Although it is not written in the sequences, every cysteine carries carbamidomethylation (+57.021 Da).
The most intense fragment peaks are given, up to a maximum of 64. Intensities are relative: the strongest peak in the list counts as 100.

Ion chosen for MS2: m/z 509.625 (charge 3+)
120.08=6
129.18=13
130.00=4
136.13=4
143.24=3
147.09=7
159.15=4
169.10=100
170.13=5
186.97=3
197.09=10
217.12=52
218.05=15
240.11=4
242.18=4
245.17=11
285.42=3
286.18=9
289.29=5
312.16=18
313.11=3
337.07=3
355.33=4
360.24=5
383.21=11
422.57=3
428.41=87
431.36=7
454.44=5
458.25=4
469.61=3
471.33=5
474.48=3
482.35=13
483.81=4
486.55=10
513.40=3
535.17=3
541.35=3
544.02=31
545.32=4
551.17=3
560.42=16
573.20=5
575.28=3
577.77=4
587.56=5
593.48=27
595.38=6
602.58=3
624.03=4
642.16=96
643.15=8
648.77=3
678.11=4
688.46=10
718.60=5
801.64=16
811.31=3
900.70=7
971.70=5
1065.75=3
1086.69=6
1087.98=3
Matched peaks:
mz,ion
147.09,y1 +K
289.29,y3 +AA
360.24,y4 +A
431.36,y5 +A
560.42,y6 +E
688.46,y7 +K
801.64,y8 +L
900.70,y9 +V
971.70,y10 +A
486.55,y10 2+
1086.69,y11 +D
544.02,y11 2+
593.48,y12 2+ +V
642.16,y13 2+ +P
428.41,y13 3+
245.17,b2 +LM
129.18,y1-H2O
217.12,a2
Shortlist:
#1 LMPVDAVLKEAAAAK [0.99]
Molecular formula: C68H119N17O20S
Matched intensity: 55%
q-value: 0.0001
Protein: Biotin synthase (bioB, A9W8M8)
Residues: 88-102

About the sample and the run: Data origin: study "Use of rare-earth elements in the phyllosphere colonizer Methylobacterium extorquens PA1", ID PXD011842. In terms of species, the sample is from Methylorubrum extorquens PA1. Experimental condition: strain: PA1; material: bacterial cells. Proteins were subjected to digestion with trypsin. MS instrument: Orbitrap Fusion | fragmentation: HCD. Fragment m/z values are accurate only to about 0.5.